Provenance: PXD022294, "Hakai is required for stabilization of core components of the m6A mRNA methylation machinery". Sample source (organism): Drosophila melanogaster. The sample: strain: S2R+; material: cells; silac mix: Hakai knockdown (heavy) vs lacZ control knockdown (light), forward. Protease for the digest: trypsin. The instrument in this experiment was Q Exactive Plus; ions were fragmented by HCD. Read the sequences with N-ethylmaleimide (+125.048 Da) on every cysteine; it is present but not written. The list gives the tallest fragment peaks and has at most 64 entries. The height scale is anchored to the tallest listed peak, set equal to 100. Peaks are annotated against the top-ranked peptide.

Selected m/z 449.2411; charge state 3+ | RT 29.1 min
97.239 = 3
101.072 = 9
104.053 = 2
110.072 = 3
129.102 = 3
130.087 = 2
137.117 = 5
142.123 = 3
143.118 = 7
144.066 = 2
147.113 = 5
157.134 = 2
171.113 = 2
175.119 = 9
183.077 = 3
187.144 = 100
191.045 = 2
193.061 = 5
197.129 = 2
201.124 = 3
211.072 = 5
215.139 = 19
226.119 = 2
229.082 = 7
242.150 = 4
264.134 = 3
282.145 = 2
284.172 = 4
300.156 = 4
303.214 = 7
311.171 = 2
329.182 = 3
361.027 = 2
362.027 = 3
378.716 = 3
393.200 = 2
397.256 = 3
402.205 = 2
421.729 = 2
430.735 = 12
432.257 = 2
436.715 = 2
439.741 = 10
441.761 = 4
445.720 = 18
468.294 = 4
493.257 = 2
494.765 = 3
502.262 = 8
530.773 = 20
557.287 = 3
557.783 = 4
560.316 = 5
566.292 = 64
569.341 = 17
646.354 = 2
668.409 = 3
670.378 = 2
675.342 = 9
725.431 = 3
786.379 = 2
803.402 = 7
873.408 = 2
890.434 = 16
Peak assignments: {"101.072": "imm Q", "143.118": "int GL-CO", "171.113": "int GL", "175.119": "y1", "187.144": "a2", "197.129": "b2-H2O", "201.124": "int LS", "215.139": "b2", "242.150": "int IAG", "303.214": "y2", "311.171": "int LSQ-H2O", "329.182": "int LSQ", "393.200": "y6-H2O^2+", "402.205": "y6^2+", "432.257": "y3", "436.715": "y7-H2O^2+", "445.720": "y7^2+", "493.257": "y8-H2O^2+", "502.262": "y8^2+", "530.773": "y9^2+", "557.287": "y10-H2O^2+", "557.783": "y10-NH3^2+", "560.316": "y4", "566.292": "y10^2+", "675.342": "y5", "786.379": "y6-NH3", "803.402": "y6", "873.408": "y7-NH3", "890.434": "y7"}
Assignment: TIAGLSQDQEKR
Confidence: secure
Modified residues: none
Elemental formula: C55H96N18O21
Error: +1.3 ppm
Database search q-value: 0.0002
Taxon: Drosophila melanogaster
Order not shown by the fragments: T1-I2